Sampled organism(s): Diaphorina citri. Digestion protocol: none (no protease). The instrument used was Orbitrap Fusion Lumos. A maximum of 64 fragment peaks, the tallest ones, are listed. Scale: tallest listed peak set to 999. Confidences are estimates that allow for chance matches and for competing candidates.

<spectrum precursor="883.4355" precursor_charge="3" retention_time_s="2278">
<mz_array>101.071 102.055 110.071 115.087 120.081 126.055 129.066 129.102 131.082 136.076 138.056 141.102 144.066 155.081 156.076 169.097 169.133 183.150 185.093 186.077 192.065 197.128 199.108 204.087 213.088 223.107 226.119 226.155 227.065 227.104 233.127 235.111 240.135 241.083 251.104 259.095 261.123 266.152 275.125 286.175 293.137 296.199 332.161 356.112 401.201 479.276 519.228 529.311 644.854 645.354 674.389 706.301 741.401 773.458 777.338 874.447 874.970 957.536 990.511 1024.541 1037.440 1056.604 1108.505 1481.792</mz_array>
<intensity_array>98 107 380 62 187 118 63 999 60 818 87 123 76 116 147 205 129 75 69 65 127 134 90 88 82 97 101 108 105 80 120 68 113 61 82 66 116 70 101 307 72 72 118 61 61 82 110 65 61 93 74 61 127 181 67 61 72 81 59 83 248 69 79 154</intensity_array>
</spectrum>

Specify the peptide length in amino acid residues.
A total of 23 residues.

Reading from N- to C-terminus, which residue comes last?
Histidine, symbol H.

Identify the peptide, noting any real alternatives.
  PVVKSYVPSVYSYAAPYASYYHH (very high, 99%)

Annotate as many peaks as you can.
110.07 immonium H, 136.08 immonium Y, 156.08 y1, 169.13 a2, 197.13 b2, 240.14 internal AAP, 275.13 y2-H2O, 293.14 y2, 296.20 b3, 332.16 internal APY, 479.28 b9++, 519.23 y8++, 644.85 b12-H2O++, 645.35 b12-NH3++, 674.39 b6, 706.30 y5, 773.46 b7, 777.34 y6, 957.54 b9, 1037.44 y8, 1056.60 b10, 1108.51 y9

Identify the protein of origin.
Cuticle protein 12.5-like (LOC103511709, A0A1S3D5E8), residues 133 to 155.

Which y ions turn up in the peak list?
y1, y2, y5, y6, y8 and y9.

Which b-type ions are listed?
b2, b3, b6, b7, b9 and b10.

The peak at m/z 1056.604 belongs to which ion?
m/z 1056.604: b10, the first 10 residues (PVVKSYVPSV), charge 1+.